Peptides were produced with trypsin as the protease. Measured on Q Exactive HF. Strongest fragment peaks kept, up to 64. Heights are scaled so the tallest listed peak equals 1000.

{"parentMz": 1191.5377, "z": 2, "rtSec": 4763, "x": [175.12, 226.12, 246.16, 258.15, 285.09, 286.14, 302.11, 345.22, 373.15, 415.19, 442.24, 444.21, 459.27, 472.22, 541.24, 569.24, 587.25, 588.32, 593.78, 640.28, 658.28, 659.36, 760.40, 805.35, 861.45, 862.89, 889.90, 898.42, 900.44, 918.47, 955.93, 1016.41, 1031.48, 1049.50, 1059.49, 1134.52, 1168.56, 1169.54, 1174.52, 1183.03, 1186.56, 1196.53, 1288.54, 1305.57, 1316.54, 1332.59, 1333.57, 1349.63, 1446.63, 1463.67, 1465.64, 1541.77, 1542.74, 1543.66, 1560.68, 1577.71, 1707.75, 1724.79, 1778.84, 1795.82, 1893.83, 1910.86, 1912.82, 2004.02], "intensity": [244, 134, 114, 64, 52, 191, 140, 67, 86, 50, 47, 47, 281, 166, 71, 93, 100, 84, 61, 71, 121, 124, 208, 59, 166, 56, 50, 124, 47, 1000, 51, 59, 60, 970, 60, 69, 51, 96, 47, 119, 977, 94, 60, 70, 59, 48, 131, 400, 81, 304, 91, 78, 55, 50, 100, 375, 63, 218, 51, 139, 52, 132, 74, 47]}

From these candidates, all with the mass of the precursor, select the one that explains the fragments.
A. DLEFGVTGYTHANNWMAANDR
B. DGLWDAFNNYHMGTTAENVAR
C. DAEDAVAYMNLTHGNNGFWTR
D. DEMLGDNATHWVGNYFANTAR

DGLWDAFNNYHMGTTAENVAR, labeled B. Matched b and y ions stand at 1 for A, 25 for B, 1 for C and 3 for D.

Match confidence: secure, 99%
Matched peaks: {"y1": 175.12, "y2": 246.16, "a3": 258.15, "b3": 286.14, "internal WD": 302.11, "y3": 345.22, "internal WDA": 373.15, "y4-NH3": 442.24, "y4": 459.27, "b4": 472.22, "b5-H2O": 569.24, "b5": 587.25, "y11++": 593.78, "b6-H2O": 640.28, "b6": 658.28, "y7": 760.40, "b7": 805.35, "y8": 861.45, "y15++": 862.89, "y16-NH3++": 889.90, "y16++": 898.42, "y9": 918.47, "y17++": 955.93, "b9-NH3": 1016.41, "y10-H2O": 1031.48, "y10": 1049.50, "y11-H2O": 1168.56, "y11-NH3": 1169.54, "precursor-NH3++": 1183.03, "y11": 1186.56, "b11-NH3": 1316.54, "y12-NH3": 1332.59, "b11": 1333.57, "y12": 1349.63, "y13-NH3": 1446.63, "y13": 1463.67, "y14-NH3": 1560.68, "y14": 1577.71, "y15-NH3": 1707.75, "y15": 1724.79, "y16": 1795.82, "y17-NH3": 1893.83, "y17": 1910.86}